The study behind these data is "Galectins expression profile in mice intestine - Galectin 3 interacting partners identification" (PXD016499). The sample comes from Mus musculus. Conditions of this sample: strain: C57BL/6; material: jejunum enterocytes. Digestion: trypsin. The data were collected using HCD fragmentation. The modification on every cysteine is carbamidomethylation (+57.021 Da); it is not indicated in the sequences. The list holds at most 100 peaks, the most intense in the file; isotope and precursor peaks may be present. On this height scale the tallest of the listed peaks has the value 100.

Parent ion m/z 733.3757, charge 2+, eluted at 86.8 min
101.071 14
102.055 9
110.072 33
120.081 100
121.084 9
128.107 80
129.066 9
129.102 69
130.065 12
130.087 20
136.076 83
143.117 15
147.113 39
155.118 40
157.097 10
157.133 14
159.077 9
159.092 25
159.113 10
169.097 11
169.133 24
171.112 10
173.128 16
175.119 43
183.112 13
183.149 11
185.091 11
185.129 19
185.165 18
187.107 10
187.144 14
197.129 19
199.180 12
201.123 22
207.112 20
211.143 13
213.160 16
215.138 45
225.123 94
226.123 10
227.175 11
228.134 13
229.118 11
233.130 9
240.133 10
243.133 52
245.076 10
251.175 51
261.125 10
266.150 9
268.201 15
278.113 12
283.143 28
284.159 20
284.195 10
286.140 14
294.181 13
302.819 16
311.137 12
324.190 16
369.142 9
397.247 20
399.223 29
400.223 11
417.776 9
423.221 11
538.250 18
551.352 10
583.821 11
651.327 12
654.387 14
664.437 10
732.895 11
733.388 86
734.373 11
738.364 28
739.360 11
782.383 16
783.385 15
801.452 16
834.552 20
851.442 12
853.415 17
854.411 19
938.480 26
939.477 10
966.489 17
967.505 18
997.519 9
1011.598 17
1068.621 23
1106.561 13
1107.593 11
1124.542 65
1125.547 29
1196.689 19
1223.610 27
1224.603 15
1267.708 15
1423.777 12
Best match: (ac)-LSVGESISLDEFK [0.90]
Mass error: +1.4 ppm; Backbone bonds with an ion: 11 of 12; Precursor neutral mass: 1464.737 Da; Order taken from the database: L1-S2
Fragment assignments: [(102.055, "imm(E)"), (120.081, "imm(F)"), (121.084, "imm(F) isotope"), (128.107, "a(1)"), (129.102, "y(1)-18"), (130.087, "y(1)-17"), (147.113, "y(1)"), (215.138, "a(2)"), (225.123, "b(2)-18"), (243.133, "b(2)"), (286.140, "internal-VGE"), (294.181, "y(2)"), (324.190, "b(3)-18"), (399.223, "b(4)"), (400.223, "b(4) isotope"), (423.221, "y(3)"), (538.250, "y(4)"), (651.327, "y(5)"), (738.364, "y(6)"), (851.442, "y(7)"), (938.480, "y(8)"), (939.477, "y(8) isotope"), (1124.542, "y(10)"), (1125.547, "y(10) isotope"), (1223.610, "y(11)"), (1224.603, "y(11) isotope")]